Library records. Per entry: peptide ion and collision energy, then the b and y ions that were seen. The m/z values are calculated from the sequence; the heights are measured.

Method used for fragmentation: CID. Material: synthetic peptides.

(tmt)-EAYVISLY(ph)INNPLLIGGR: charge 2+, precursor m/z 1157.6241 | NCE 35
359.2128=10% b1
402.2459=13% y4
430.2499=24% b2
515.3300=8% y5
593.3132=60% b3
628.4141=2% y6
692.3817=80% b4
725.4669=40% y7
805.4657=84% b5
839.5098=19% y8
892.4977=29% b6
943.0028=1% y16++
953.5527=24% y9
978.5214=2% y17++
1005.5818=13% b7
1066.6367=30% y10
1248.6115=18% b8
1309.6664=39% y11
1361.6956=14% b9
1422.7505=19% y12
1475.7385=10% b10
1509.7825=100% y13
1589.7814=22% b11
1622.8666=43% y14
1686.8341=2% b12
1721.9349=17% y15
1799.9182=6% b13
1884.9983=11% y16
1913.0023=9% b14
1956.0354=7% y17

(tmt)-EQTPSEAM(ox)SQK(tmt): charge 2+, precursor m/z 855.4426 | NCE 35
359.2128=33% b1
487.2714=67% b2
588.3190=100% b3
591.3663=33% y3
809.4388=33% y5
901.4465=67% b6
1122.5663=100% y8

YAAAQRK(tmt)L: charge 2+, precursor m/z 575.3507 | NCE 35
235.1077=32% b2
306.1448=30% b3
331.1745=2% b6++
377.1819=9% b4
387.2634=7% y4++
422.7820=18% y5++
458.3005=52% y6++
489.3598=89% y2
493.8191=32% y7++
505.2405=16% b5
509.8034=100% b7++
645.4609=9% y3
661.3416=18% b6
773.5195=9% y4
844.5566=9% y5
915.5937=16% y6

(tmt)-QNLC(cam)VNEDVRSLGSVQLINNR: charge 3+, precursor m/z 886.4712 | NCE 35
358.2288=2% b1
428.7536=4% y7++
472.2717=5% b2
585.3558=5% b3
600.8384=12% y11++
629.3729=4% y5
678.8890=4% y12++
728.4232=100% y13++
729.3721=18% b10++
745.3864=4% b4
757.4315=4% y6
772.8881=4% b11++
785.9366=9% y14++
829.4301=12% b12++
844.4548=11% b5
850.4579=67% y15++
856.4999=16% y7
857.9409=19% b13++
901.4568=4% b14++
950.9910=2% b15++
1000.5534=5% y9
1015.0203=7% b16++
1037.0289=4% y18++
1071.5624=5% b17++
1087.5404=5% b7
1113.6375=7% y10
1150.5924=11% y20++
1200.6696=4% y11
1202.5673=40% b8
1242.1473=14% b20++

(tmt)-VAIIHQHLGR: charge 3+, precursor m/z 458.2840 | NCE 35
175.1190=21% y1
232.1404=15% y2
241.6453=5% y4++
305.6746=5% y5++
329.2386=15% b1
345.2245=72% y3
374.2041=67% y6++
382.2550=79% b5++
400.2757=31% b2
430.7461=85% y7++
446.2843=100% b6++
482.2834=92% y4
487.2881=5% y8++
513.3598=51% b3
514.8138=41% b7++
522.8067=13% y9++
571.3558=21% b8++
599.8665=28% b9++
610.3420=69% y5
626.4438=95% b4
747.4009=13% y6
763.5027=18% b5
891.5613=5% b6

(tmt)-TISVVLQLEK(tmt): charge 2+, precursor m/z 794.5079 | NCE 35
331.2179=29% b1
376.2757=47% y1
444.3019=30% b2
505.3183=36% y2
531.3340=68% b3
618.4024=48% y3
629.4026=9% y9++
630.4024=79% b4
729.4708=97% b5
746.4610=44% y4
842.5549=39% b6
859.5450=92% y5
958.6135=100% y6
970.6135=40% b7
1057.6819=36% y7
1083.6975=23% b8
1144.7139=55% y8
1212.7401=34% b9
1257.7980=32% y9

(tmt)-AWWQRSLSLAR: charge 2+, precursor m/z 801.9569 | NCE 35
301.2073=25% b1
359.2401=7% y3
446.2722=7% y4
487.2866=32% b2
522.7825=7% b6++
558.8173=7% y9++
559.3562=14% y5
579.3245=7% b7++
622.8405=18% b8++
646.3882=43% y6
651.8569=14% y10++
673.3660=36% b3
679.3826=32% b9++
714.9011=57% b10++
930.5479=7% y8
957.5256=18% b5
1044.5576=7% b6
1116.6272=7% y9
1157.6417=7% b7
1244.6737=11% b8
1302.7065=4% y10
1357.7578=18% b9
1428.7949=100% b10

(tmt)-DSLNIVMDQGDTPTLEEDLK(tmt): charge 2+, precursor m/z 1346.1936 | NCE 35
376.2757=2% y1
432.2292=6% b2
489.3598=29% y2
545.3132=10% b3
604.3867=10% y3
659.3562=50% b4
733.4293=13% y4
772.4402=52% b5
845.4227=2% y13++
862.4719=12% y5
871.5087=49% b6
975.5560=10% y6
1002.5491=22% b7
1017.0192=1% y16++
1076.6036=6% y7
1117.5760=100% b8
1173.6565=55% y8
1245.6346=21% b9
1274.7041=83% y9
1302.6561=6% b10
1389.7311=8% y10
1417.6831=79% b11
1446.7526=27% y11
1518.7307=17% b12
1574.8112=26% y12
1689.8380=19% y13
1716.8312=3% b14
1820.8785=23% y14
1829.9153=3% b15
1919.9469=14% y15
1958.9579=4% b16

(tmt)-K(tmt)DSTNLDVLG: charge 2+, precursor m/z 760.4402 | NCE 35
502.7925=4% b5++
559.3345=5% b6++
616.8480=100% b7++
666.3822=71% b8++
702.4550=5% b2
722.9242=45% b9++
1232.6887=1% b7

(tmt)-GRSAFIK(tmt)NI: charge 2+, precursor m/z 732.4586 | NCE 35
443.2928=8% b2
530.3248=2% b3
589.3664=4% y8++
601.3619=15% b4
603.4027=13% y3
609.8898=36% b7++
666.9113=100% b8++
716.4868=7% y4
748.4304=3% b5
861.5144=8% b6
863.5552=5% y5
934.5923=7% y6
1021.6243=14% y7
1177.7255=2% y8